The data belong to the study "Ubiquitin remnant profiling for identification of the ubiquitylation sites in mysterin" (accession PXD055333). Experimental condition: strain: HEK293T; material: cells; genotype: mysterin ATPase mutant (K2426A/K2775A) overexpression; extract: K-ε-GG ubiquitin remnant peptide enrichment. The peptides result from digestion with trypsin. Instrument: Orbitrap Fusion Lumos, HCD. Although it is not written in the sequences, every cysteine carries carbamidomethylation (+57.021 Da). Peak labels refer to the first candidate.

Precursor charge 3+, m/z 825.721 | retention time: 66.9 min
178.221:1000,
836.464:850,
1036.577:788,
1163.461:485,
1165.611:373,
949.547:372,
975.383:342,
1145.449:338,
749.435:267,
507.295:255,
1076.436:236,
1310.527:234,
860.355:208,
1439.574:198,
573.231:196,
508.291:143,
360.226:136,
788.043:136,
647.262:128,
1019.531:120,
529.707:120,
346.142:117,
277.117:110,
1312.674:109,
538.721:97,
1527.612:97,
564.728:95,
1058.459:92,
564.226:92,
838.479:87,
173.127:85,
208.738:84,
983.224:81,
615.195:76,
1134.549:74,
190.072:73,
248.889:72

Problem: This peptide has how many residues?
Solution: 20 residues in total.

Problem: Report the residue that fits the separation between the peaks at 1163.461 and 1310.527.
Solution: The step is 147.066; phenylalanine (F) has residue mass 147.068 and matches it.

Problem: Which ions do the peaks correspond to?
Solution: y3 +NVK (360.226) | y4 +F (507.295) | y5 +K[GG] (749.435) | y6 +S (836.464) | y7 +L (949.547) | y8 +S (1036.577) | y9 +E (1165.611) | y10 +F (1312.674) | b7 (860.355) | b8 +D (975.383) | b9 +T (1076.436) | b9^2 (538.721) | b10 +S (1163.461) | b11 +F (1310.527) | b12 +E (1439.574) | b17^2 (1058.459) | b9-H2O^2 (529.707) | b10-H2O (1145.449) | b10-H2O^2 (573.231) | b11-NH3^2 (647.262) | int(FE) (277.117)

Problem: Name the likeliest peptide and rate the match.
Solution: GLCRDEEDTSFESLSK[GG]FNVK
Est. probability: 99%

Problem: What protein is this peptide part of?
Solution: TRAF family member-associated NF-kappa-B activator (TANK, Q92844), residues 216 to 235.

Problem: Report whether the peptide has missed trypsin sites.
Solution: 1, located after R4.